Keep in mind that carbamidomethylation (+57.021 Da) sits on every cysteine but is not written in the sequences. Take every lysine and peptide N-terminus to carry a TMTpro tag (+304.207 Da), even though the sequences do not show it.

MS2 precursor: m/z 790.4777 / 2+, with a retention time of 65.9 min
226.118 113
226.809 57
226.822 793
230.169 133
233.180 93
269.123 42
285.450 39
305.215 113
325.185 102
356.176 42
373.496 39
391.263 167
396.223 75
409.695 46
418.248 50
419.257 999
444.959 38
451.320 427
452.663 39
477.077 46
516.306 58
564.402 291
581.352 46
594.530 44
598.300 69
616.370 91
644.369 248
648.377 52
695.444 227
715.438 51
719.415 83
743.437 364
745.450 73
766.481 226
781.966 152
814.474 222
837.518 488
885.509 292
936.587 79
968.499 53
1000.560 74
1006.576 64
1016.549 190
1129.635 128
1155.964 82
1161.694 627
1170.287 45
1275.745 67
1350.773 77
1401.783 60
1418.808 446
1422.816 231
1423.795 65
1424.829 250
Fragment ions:
- y1 +K, 451.320
- y2 +L, 564.402
- y3 +M, 695.444
- y4 +A, 766.481
- y5 +A, 837.518
- y6 +V, 936.587
- y8 +PQ, 1161.694
- y8 2+, 581.352
- b1 +N, 419.257
- b2 +P, 516.306
- b3 +Q, 644.369
- b4 +V, 743.437
- b5 +A, 814.474
- b6 +A, 885.509
- b7 +M, 1016.549
- b8 +L, 1129.635
- a1, 391.263
- a3, 616.370
- a4, 715.438
- prec-NH3 2+, 781.966
- int(PQ), 226.118
- int(PQV), 325.185
- int(PQVA), 396.223
- int(PQVAAM), 598.300
- intact tag, 305.215
Top candidate: NPQVAAMLK, probability 99%
Theoretical neutral mass: 1578.9413 Da
Precursor mass error: -0.3 ppm
Share of listed intensity explained: 64%
Cleavages seen: 8 of 8
Observed mass: 1578.941 Da
Residues whose order the peaks leave open: none

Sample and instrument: Cleavage enzyme: trypsin. Which instrument? Orbitrap Fusion Lumos.